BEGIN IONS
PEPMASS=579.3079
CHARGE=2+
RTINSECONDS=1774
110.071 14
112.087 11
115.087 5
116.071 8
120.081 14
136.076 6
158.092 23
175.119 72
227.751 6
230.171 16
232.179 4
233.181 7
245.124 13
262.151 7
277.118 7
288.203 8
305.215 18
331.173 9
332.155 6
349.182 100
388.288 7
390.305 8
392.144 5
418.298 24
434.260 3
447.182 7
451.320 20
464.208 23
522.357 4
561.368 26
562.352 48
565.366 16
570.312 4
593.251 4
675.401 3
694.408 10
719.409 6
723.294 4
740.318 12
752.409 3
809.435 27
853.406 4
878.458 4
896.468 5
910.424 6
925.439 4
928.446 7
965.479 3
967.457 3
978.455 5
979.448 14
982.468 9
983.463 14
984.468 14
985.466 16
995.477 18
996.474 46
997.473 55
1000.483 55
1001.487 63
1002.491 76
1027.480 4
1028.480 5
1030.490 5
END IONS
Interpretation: [TMTpro]-LFEDSSR
Confidence in the match: very strong
Modified residues: a TMTpro tag on the N-terminus
Formula: C44[13C]7H81N11[15N]2O17
Calculated mass: 1156.6049 Da
Mass error: -3.1 ppm
Backbone bonds with an ion: 6 of 6
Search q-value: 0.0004
Source protein: Citron Rho-interacting kinase (CIT, O14578)
Stretches of unproven order: none
Peaks accounted for:
349.182	y(3)+
175.119	y(1)+
809.435	b(4)+
418.298	b(1)+
158.092	y(1)-NH3+
464.208	y(4)+
305.215	tag ion
565.366	b(2)+
120.081	immonium F
245.124	y(2)-NH3+
740.318	y(6)+
112.087	immonium R-NH3
694.408	b(3)+
331.173	y(3)-H2O+
390.305	a(1)+
262.151	y(2)+
447.182	y(4)-NH3+
332.155	y(3)-NH3+
392.144	internal FED
896.468	b(5)+
878.458	b(5)-H2O+
723.294	y(6)-NH3+
593.251	y(5)+
965.479	b(6)-H2O+

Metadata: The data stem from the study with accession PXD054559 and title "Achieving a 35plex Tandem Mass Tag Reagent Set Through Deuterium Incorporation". The sample analysed here came from Homo sapiens. Conditions of this sample: material: cells. Digestion enzyme: trypsin. Fragmentation by HCD.